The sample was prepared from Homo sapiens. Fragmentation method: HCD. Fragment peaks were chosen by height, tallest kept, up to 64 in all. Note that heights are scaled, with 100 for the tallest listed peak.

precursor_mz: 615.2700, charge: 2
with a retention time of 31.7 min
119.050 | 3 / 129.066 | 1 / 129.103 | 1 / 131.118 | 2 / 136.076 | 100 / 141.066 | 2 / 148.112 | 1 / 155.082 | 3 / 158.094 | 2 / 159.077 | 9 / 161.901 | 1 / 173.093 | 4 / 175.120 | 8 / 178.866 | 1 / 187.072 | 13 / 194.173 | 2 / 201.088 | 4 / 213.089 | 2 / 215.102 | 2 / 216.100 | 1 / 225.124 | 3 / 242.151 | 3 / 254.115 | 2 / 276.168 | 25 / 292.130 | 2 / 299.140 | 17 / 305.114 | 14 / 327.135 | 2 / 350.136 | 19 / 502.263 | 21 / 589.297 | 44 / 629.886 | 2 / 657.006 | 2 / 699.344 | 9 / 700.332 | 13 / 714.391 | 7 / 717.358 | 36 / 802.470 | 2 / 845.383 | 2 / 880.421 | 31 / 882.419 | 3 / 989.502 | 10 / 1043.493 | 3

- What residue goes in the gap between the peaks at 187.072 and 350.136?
  The gap amounts to 163.064; the matching residue is tyrosine (Y) at residue mass 163.063.

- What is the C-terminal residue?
  R = arginine.

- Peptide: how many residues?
  The peptide has 10 residues.

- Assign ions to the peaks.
    175.12 y1
  276.17 y2
  502.26 y4
  589.30 y5
  717.36 y6
  880.42 y7
  1043.49 y8
  187.07 b2
  350.14 b3
  158.09 y1-17
  699.34 y6-18
  700.33 y6-17
  159.08 a2
  216.10 internal-QS
  292.13 internal-YQ
  299.14 internal-YY-28
  327.14 internal-YY
  136.08 Y immonium

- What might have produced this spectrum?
  DAYYQSPETR 90%

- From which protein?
  Probable bifunctional dTTP/UTP pyrophosphatase/methyltransferase protein (ASMTL, O95671), residues 416 to 425.

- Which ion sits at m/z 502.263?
  m/z 502.263 is assigned as y4, that is, the last 4 residues (PETR), charge 1+.